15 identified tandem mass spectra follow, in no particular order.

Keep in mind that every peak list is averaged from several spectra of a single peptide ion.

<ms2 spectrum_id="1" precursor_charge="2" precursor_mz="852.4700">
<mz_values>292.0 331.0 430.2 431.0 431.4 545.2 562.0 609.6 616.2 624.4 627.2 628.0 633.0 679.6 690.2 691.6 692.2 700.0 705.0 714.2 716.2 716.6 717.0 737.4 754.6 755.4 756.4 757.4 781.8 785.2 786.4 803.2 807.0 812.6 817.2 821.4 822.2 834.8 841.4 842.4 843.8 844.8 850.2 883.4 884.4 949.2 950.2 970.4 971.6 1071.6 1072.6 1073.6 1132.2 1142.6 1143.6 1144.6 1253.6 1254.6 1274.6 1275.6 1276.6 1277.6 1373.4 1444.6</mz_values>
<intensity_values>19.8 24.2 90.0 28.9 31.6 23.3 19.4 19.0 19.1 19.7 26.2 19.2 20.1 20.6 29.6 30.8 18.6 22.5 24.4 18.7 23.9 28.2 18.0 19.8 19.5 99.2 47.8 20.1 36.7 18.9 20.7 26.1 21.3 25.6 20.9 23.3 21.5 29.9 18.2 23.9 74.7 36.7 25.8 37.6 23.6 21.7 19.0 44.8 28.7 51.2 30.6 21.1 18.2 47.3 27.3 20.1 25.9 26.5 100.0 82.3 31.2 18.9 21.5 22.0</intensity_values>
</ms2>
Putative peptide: AAYQQATSKPLDVALK [0.99]
Fragment matches: 1274.6 [b12], 755.4 [y7], 430.2 [y4], 1275.6 [b12 isotope], 843.8 [parent-H2O++], 1071.6 [y10], 756.4 [y7 isotope], 1142.6 [y11], 970.4 [y9], 883.4 [y8], 781.8 [y14++], 1072.6 [y10 isotope], 971.6 [y9 isotope], 1143.6 [y11 isotope], 1253.6 [y12-NH3], 716.2 [b7-H2O], 884.4 [y8 isotope], 545.2 [b5-NH3 or y5], 821.4 [b8], 700.0 [y13++], 1444.6 [b14], 737.4 [y7-H2O], 616.2 [b6-NH3]

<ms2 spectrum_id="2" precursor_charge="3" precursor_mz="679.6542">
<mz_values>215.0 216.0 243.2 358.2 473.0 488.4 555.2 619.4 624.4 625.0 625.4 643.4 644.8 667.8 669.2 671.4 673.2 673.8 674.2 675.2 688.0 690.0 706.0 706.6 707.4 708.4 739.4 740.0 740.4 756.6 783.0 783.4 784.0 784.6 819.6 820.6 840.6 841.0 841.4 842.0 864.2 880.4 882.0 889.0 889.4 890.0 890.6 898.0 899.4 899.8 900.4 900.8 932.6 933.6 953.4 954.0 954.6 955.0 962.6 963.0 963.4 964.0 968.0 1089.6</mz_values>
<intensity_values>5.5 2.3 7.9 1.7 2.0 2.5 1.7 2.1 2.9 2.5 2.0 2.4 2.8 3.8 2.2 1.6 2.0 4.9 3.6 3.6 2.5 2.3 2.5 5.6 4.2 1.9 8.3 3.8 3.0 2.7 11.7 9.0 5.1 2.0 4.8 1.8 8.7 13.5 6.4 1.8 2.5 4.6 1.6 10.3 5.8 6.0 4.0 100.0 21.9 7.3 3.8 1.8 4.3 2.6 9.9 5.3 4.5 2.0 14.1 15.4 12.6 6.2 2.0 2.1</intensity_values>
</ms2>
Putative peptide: IEDDSTETDVLISMGFHK [0.99]
Fragment matches: 898.0 [y16++], 962.6 [y17++], 783.0 [y14++], 889.0 [y16-H2O++], 840.6 [y15++], 739.4 [y13++], 243.2 [b2], 706.6 [y6], 819.6 [y7], 932.6 [y8], 624.4 [y11++], 933.6 [y8 isotope], 488.4 [y4], 643.4 [b6-H2O], 619.4 [y5], 820.6 [y7 isotope]

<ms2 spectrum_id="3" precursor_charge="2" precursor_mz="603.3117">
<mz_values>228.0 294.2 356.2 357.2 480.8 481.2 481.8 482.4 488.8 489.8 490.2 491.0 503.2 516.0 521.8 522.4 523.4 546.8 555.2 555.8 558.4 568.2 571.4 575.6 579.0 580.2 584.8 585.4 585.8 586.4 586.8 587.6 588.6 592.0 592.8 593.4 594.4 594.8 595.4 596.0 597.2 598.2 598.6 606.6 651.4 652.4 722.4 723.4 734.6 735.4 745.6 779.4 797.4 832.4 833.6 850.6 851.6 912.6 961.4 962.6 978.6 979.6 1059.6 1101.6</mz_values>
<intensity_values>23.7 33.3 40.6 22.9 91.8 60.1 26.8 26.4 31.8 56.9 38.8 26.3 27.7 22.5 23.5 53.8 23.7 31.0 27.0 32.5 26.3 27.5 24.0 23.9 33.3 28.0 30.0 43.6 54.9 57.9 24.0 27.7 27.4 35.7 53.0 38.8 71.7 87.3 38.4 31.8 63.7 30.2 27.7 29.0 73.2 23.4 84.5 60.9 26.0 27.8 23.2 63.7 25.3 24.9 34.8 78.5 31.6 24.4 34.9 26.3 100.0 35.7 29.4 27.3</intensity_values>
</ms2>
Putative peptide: NLQQAEEVFK [0.99]
Fragment matches: 978.6 [y8], 722.4 [y6], 850.6 [y7], 651.4 [y5], 594.4 [parent-H2O++], 489.8 [y8++], 522.4 [y4], 356.2 [b3], 979.6 [y8 isotope], 294.2 [y2], 851.6 [y7 isotope], 1059.6 [b9], 912.6 [b8], 523.4 [y4 isotope], 652.4 [y5 isotope]

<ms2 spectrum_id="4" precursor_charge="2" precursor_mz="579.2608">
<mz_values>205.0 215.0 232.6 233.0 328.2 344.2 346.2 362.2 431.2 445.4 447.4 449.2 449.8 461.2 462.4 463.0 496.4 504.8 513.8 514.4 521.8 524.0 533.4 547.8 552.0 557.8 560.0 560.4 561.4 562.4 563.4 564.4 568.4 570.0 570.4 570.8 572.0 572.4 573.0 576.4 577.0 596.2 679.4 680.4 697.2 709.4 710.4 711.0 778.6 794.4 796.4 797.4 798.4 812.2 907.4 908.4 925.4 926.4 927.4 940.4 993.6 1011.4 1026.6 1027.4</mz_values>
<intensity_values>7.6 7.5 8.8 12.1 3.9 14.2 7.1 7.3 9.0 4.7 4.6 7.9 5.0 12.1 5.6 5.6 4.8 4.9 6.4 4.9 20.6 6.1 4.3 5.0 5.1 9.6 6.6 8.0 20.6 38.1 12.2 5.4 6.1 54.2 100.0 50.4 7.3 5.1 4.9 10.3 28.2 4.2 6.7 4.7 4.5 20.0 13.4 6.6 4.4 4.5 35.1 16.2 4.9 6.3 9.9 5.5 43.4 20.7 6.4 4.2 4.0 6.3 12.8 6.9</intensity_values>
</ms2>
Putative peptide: MTESFTDQAK [0.99]
Fragment matches: 570.4 [parent-H2O++], 925.4 [y8], 562.4 [y5], 796.4 [y7], 926.4 [y8 isotope], 709.4 [y6], 797.4 [y7 isotope], 344.2 [b3-H2O], 1026.6 [y9], 563.4 [y5 isotope], 461.2 [y4], 233.0 [b2], 907.4 [y8-H2O], 431.2 [b4-H2O], 449.2 [b4], 205.0 [a2], 215.0 [b2-H2O], 362.2 [b3], 346.2 [y3], 1027.4 [y9 isotope], 679.4 [b6-H2O], 513.8 [y9++], 812.2 [b7], 1011.4 [b9], 697.2 [b6], 794.4 [b7-H2O], 596.2 [b5], 940.4 [b8], 328.2 [y3-H2O]

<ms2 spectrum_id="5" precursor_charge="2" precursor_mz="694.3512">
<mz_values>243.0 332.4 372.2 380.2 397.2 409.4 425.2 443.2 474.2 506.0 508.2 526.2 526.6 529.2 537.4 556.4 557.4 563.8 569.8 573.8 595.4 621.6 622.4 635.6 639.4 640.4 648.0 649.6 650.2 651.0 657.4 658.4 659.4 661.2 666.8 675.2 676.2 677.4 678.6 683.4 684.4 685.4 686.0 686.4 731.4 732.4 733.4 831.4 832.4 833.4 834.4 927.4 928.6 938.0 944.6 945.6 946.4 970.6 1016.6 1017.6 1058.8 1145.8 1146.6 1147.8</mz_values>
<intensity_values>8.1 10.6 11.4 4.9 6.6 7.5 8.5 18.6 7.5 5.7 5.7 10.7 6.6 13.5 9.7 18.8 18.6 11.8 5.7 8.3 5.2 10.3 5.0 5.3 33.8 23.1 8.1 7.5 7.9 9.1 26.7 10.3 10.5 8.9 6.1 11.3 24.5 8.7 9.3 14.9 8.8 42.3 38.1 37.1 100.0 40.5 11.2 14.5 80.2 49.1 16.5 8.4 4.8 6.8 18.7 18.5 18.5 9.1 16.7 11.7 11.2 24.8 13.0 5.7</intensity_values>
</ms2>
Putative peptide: IEEALTPESSPSK [0.99]
Fragment matches: 731.4 [y7], 832.4 [y8], 833.4 [y8 isotope], 685.4 [parent-H2O++], 732.4 [y7 isotope], 639.4 [b6-H2O], 657.4 [b6], 556.4 [b5], 443.2 [b4], 1016.6 [y10], 1017.6 [y10 isotope], 372.2 [b3], 658.4 [b6 isotope], 970.6 [b9], 425.2 [b4-H2O]

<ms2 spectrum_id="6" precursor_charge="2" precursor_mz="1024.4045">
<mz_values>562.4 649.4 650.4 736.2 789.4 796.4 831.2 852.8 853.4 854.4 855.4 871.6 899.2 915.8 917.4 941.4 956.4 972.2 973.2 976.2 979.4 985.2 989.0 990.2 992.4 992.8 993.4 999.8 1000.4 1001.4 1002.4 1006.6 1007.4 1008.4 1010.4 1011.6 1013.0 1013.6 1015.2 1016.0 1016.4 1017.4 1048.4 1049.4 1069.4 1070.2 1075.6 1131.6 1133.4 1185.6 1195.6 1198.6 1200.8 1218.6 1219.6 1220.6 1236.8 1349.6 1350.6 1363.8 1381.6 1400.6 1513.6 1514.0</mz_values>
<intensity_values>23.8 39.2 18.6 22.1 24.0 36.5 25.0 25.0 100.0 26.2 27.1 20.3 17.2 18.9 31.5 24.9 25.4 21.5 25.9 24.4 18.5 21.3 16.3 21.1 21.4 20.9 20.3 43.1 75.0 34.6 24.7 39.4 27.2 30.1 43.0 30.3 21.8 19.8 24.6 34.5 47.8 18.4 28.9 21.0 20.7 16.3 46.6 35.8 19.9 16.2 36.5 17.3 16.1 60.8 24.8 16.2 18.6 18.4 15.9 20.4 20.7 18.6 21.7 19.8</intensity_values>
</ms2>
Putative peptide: GEYADYMSMFGM[Oxidation]SNC[Carbamidomethyl]IR [0.99]
Fragment matches: 853.4 [y7], 1000.4 [y8], 1218.6 [y10], 649.4 [y5], 796.4 [y6], 1195.6 [b10], 1131.6 [y9], 1001.4 [y8 isotope], 917.4 [b8], 1048.4 [b9], 854.4 [y7 isotope], 1219.6 [y10 isotope], 562.4 [y4], 1049.4 [b9 isotope], 1381.6 [b12-H2O], 650.4 [y5 isotope], 1349.6 [y11], 1350.6 [y11 isotope]

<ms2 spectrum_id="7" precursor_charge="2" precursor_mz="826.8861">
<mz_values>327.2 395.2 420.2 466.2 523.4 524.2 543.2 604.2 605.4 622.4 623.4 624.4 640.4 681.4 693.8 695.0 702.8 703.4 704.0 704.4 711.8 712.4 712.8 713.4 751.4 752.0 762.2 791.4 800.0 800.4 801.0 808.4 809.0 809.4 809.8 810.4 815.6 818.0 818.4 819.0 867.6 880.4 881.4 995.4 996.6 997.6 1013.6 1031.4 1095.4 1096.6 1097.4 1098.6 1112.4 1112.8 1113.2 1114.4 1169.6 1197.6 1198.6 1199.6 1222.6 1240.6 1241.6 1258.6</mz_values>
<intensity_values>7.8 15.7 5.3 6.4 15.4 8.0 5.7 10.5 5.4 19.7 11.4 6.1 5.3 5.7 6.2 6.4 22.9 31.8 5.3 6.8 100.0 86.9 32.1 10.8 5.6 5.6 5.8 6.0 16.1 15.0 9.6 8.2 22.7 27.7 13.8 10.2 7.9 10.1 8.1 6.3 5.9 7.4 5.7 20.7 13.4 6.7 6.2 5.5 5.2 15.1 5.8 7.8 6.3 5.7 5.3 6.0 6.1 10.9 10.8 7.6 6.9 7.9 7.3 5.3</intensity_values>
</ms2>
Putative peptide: ETPQTTDEEVGAFTK [0.99]
Fragment matches: 711.8 [y13++], 995.4 [y9], 622.4 [y6], 395.2 [y3], 523.4 [y5], 1096.6 [y10], 996.6 [y9 isotope], 1197.6 [y11], 818.0 [parent-H2O++], 1240.6 [b12-H2O], 880.4 [y8], 466.2 [y4], 1112.4 [b10-H2O], 1169.6 [b11-H2O], 1097.4 [y10 isotope], 751.4 [y7], 1031.4 [b9], 640.4 [b6-H2O], 1258.6 [b12]

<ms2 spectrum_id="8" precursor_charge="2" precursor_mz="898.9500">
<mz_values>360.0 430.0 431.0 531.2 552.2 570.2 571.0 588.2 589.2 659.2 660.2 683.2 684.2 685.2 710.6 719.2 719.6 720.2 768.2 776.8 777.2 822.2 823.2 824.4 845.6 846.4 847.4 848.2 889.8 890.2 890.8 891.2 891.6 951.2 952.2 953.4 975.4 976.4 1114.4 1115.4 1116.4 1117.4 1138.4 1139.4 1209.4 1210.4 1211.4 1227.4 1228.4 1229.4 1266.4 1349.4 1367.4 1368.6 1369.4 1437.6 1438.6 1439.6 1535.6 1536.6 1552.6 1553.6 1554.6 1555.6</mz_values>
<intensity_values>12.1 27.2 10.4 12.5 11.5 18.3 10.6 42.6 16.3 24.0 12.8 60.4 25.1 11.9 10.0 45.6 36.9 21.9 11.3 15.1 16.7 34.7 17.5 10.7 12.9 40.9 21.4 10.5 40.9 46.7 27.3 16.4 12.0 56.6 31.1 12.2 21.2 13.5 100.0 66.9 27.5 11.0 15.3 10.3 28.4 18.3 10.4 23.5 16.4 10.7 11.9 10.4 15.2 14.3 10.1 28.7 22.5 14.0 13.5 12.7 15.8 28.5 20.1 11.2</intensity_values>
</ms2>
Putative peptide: LMDPLLYEYAGTWPK [0.99]
Fragment matches: 1114.4 [y9], 1115.4 [y9 isotope], 683.2 [b6], 951.2 [y8], 890.2 [parent-H2O++], 719.2 [y12++], 588.2 [y5], 846.4 [b7], 822.2 [y7], 952.2 [y8 isotope], 1437.6 [y12], 1553.6 [b13], 1209.4 [b10], 430.0 [y3], 684.2 [b6 isotope], 659.2 [y6], 1227.4 [y10], 1438.6 [y12 isotope], 847.4 [b7 isotope], 975.4 [b8], 1554.6 [b13 isotope], 570.2 [b5], 823.2 [y7 isotope], 1228.4 [y10 isotope], 589.2 [y5 isotope], 1552.6 [y13], 1138.4 [b9], 1367.4 [b12], 776.8 [y13++], 1368.6 [b12 isotope], 1535.6 [b13-H2O or y13-NH3], 976.4 [b8 isotope], 660.2 [y6 isotope], 531.2 [y4], 360.0 [b3], 1266.4 [b11], 552.2 [b5-H2O], 431.0 [y3 isotope], 1139.4 [b9 isotope]

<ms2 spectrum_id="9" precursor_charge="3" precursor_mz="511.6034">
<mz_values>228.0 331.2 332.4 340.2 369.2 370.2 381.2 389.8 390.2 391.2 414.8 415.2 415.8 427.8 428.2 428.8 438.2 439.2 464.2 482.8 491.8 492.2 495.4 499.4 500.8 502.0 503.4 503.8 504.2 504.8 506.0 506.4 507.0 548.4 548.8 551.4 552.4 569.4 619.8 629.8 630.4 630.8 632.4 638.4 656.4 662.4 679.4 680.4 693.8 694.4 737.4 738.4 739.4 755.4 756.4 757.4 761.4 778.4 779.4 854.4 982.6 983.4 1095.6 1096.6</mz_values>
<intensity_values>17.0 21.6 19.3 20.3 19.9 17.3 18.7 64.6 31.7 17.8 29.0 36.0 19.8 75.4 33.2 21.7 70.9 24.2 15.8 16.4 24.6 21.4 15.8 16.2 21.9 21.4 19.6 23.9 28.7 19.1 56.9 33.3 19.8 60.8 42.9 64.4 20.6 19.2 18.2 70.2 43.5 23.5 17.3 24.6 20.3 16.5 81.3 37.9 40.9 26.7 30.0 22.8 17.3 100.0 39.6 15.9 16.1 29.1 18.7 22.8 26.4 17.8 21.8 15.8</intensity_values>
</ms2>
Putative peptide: DPLNESVVQLYQK [0.99]
Fragment matches: 755.4 [b7], 679.4 [y5], 427.8 [b8++], 438.2 [y3], 629.8 [b11++], 389.8 [y6++], 551.4 [y4], 548.4 [b10++], 506.0 [parent-H2O+++], 693.8 [b12++], 756.4 [b7 isotope], 680.4 [y5 isotope], 778.4 [y6], 982.6 [b9], 491.8 [b9++], 854.4 [b8], 1095.6 [b10], 552.4 [y4 isotope], 656.4 [b6], 340.2 [y5++], 569.4 [b5], 779.4 [y6 isotope], 983.4 [b9 isotope], 662.4 [y5-NH3], 482.8 [y8++ or b9-H2O++], 1096.6 [b10 isotope]

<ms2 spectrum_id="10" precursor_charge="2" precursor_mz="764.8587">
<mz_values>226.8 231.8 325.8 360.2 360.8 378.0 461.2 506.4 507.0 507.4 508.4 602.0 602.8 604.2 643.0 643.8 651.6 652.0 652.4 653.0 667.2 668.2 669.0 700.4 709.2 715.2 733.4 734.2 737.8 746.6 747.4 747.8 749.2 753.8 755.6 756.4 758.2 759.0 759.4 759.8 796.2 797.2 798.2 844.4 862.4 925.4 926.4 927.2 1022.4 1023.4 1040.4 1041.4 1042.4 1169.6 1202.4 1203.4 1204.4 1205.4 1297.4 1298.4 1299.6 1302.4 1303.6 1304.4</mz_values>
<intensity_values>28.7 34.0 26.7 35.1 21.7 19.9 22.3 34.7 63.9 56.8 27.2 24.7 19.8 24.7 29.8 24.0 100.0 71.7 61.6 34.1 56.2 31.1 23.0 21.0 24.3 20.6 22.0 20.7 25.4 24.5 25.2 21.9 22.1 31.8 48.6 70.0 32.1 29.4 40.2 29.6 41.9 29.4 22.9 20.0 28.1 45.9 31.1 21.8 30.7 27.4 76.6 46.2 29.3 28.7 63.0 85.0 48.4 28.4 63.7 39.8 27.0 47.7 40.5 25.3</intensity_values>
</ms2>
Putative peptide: IIVYDEEC[Carbamidomethyl]FQGR [0.99]
Fragment matches: 651.6 [y10++], 1203.4 [y9], 1040.4 [y8], 507.0 [y4], 1297.4 [b10], 667.2 [y5], 755.6 [parent-H2O++], 1204.4 [y9 isotope], 1302.4 [y10], 1041.4 [y8 isotope], 925.4 [y7], 796.2 [y6], 1303.6 [y10 isotope], 1298.4 [b10 isotope], 360.2 [y3], 926.4 [y7 isotope], 668.2 [y5 isotope], 1022.4 [b8], 1169.6 [b9], 862.4 [b7], 604.2 [b5], 461.2 [a4], 733.4 [b6], 715.2 [b6-H2O], 844.4 [b7-H2O]

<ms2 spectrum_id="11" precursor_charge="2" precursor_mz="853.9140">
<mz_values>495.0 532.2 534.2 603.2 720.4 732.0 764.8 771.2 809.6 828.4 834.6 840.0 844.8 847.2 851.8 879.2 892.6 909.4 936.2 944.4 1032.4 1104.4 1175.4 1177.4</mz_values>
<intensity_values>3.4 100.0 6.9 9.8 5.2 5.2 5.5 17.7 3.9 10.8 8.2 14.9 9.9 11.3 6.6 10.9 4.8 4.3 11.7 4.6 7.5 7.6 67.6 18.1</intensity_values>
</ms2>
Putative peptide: [Acetyl]-GDAVM[Oxidation]AEFGPAAPFLR [0.90]
Fragment matches: 532.2 [y4], 1175.4 [y11 or b12], 771.2 [y7], 936.2 [b9], 879.2 [b8], 828.4 [y8], 844.8 [parent-H2O++], 603.2 [y5 or b6], 732.0 [b7]

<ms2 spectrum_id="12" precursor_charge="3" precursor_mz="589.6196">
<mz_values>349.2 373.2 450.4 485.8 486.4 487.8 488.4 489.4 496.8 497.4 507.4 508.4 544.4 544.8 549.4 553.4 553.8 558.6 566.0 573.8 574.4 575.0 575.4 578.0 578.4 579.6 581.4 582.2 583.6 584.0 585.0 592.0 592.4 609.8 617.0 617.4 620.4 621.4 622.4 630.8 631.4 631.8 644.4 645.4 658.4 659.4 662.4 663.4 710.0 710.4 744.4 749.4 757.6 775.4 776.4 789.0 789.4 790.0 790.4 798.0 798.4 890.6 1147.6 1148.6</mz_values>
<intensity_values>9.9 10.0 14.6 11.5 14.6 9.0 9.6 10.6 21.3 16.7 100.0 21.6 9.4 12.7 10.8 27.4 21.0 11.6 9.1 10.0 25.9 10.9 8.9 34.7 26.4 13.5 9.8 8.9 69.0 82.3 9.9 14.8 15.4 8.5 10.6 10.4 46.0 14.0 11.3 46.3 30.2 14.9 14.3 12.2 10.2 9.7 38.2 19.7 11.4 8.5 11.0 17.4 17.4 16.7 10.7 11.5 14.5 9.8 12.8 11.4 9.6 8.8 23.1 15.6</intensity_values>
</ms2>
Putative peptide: ATFNDILDQEIGTSDK [0.99]
Fragment matches: 507.4 [y5], 584.0 [parent-H2O+++], 630.8 [b11++], 620.4 [y6], 662.4 [b6], 553.4 [y10++], 574.4 [b10++], 1147.6 [b10], 508.4 [y5 isotope], 496.8 [y9++], 663.4 [b6 isotope], 749.4 [y7], 775.4 [b7], 1148.6 [b10 isotope], 450.4 [y4], 644.4 [b6-H2O], 621.4 [y6 isotope], 798.0 [y14++], 710.0 [b13++], 776.4 [b7 isotope], 349.2 [y3], 609.8 [y11++]

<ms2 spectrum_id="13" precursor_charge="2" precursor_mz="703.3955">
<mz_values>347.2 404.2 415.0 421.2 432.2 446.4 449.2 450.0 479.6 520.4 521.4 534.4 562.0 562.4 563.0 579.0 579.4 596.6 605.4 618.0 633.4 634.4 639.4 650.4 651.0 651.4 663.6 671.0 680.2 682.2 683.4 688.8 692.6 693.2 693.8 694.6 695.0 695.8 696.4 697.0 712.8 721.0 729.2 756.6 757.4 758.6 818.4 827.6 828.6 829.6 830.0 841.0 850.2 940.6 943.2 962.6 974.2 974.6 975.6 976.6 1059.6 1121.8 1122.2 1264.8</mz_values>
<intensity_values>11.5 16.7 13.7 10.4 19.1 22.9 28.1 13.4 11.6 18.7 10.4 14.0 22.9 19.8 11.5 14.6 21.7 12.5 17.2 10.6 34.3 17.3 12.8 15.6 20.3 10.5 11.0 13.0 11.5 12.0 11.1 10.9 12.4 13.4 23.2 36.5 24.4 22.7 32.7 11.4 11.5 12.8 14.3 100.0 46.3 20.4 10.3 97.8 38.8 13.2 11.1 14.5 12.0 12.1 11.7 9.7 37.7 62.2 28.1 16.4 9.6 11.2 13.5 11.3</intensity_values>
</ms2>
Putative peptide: LGNFFAPNVVSLK [0.99]
Fragment matches: 756.6 [y7], 827.6 [y8], 974.6 [y9], 757.4 [y7 isotope], 828.6 [y8 isotope], 694.6 [parent-H2O++], 633.4 [b6-NH3], 975.6 [y9 isotope], 446.4 [y4], 579.4 [b5], 562.4 [b5-NH3], 432.2 [b4], 634.4 [b6-NH3 isotope], 650.4 [b6], 347.2 [y3], 1121.8 [y10], 1059.6 [b10]

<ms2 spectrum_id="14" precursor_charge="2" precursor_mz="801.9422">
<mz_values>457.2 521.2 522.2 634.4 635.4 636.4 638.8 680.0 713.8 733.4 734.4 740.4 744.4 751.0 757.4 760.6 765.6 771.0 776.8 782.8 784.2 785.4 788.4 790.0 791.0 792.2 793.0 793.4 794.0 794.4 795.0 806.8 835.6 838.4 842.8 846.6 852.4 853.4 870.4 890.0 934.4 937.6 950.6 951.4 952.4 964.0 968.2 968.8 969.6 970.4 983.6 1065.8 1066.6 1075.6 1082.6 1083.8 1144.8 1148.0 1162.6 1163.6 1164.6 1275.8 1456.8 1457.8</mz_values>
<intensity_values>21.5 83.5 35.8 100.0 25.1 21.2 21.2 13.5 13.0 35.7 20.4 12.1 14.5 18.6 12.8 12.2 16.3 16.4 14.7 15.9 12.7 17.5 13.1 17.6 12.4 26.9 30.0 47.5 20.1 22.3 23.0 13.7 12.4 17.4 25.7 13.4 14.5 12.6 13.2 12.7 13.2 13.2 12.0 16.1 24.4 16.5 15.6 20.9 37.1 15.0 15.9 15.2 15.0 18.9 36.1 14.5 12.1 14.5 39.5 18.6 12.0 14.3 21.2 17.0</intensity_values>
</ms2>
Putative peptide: LDVLSNDLVINM[Oxidation]IK [0.99]
Fragment matches: 634.4 [y5], 521.2 [y4], 793.4 [parent-H2O++], 1162.6 [y10], 969.6 [b9], 1082.6 [b10], 522.2 [y4 isotope], 733.4 [y6], 635.4 [y5 isotope], 1456.8 [b13], 734.4 [y6 isotope], 1075.6 [y9], 1163.6 [y10 isotope], 1457.8 [b13 isotope], 970.4 [b9 isotope], 852.4 [b8-H2O], 1275.8 [y11], 846.6 [y7], 870.4 [b8], 757.4 [b7], 740.4 [b7-NH3]

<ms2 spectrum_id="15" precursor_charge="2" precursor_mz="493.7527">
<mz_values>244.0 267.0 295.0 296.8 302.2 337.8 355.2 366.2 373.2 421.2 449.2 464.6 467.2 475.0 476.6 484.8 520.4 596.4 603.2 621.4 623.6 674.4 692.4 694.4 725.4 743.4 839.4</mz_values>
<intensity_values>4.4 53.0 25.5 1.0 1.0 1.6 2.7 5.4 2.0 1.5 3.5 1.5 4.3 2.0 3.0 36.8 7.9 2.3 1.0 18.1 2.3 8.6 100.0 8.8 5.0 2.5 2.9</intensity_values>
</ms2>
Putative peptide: FFATFEPK [0.99]
Fragment matches: 692.4 [y6], 267.0 [a2], 484.8 [parent-H2O++], 295.0 [b2], 621.4 [y5], 674.4 [y6-H2O], 520.4 [y4], 366.2 [b3], 725.4 [b6-H2O], 467.2 [b4], 449.2 [b4-H2O], 839.4 [y7], 355.2 [y3-H2O], 743.4 [b6], 596.4 [b5-H2O], 373.2 [y3]

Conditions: The biological source of the sample is Danio rerio. Fragmentation: CID. Fragment m/z values are accurate only to about 0.5.